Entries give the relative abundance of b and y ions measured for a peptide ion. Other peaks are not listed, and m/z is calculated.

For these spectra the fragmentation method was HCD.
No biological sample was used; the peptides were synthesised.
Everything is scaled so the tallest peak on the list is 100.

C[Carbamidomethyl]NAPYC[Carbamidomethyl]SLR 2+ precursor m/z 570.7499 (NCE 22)
175.119 5 y1
275.081 43 b2
288.203 2 y2
346.118 63 b3
375.235 6 y3
398.195 12 y6^2
433.713 14 y7^2
535.266 8 y4
606.234 2 b5
698.329 7 y5
766.265 1 b6
795.382 100 y6
866.419 39 y7
966.381 1 b8
980.462 3 y8

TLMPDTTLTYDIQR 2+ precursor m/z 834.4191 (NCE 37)
175.119 26 y1
215.139 100 b2
303.178 8 y2
346.180 2 b3
416.262 64 y3
531.289 15 y4
659.307 1 b6
661.833 2 y11^2
694.352 26 y5
795.400 63 y6
908.484 44 y7
1009.531 35 y8
1110.579 53 y9
1225.606 32 y10
1322.659 97 y11
1453.699 9 y12

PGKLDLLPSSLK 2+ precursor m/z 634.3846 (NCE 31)
147.113 16 y1
155.081 7 b2
260.197 7 y2
283.176 44 b3
347.229 9 y3
396.261 40 b4
434.261 4 y4
504.790 2 b10^2
511.287 24 b5
531.314 100 y5
557.348 33 y10^2
585.858 27 y11^2
624.372 18 b6
644.398 31 y6
737.456 40 b7
757.482 31 y7
872.509 71 y8
985.593 64 y9
1008.572 7 b10
1113.688 4 y10
1121.656 9 b11
1170.709 13 y11

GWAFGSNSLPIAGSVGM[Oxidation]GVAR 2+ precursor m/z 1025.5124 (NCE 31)
175.119 7 y1
244.108 20 b2
246.156 5 y2
315.145 19 b3
402.246 5 y4
462.214 3 b4
519.235 4 b5
565.803 2 y12^2
606.303 12 y6
705.371 4 y7
720.310 2 b7
792.403 3 y8
807.342 3 b8
849.425 17 y9
920.462 24 y10
1033.546 3 y11
1130.599 100 y12
1243.683 8 y13
1330.715 8 y14
1444.758 5 y15
1531.790 2 y16
1588.811 6 y17

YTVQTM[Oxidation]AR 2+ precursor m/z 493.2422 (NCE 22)
175.119 4 y1
246.156 6 y2
265.118 76 b2
311.652 5 y5^2
361.187 62 y6^2
364.187 5 b3
393.191 9 y3
411.711 14 y7^2
492.245 11 b4
494.239 55 y4
593.293 2 b5
622.298 83 y5
721.366 100 y6
740.328 1 b6
822.414 19 y7

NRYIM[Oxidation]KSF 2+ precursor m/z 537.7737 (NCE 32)
166.086 32 y1
253.118 53 y2
271.151 13 b2
274.153 4 b4^2
347.671 6 b5^2
381.213 18 y3
411.718 4 b6^2
434.215 19 b3
455.234 61 b7^2
528.249 4 y4
547.299 82 b4
694.334 100 b5
804.396 3 y6
822.429 44 b6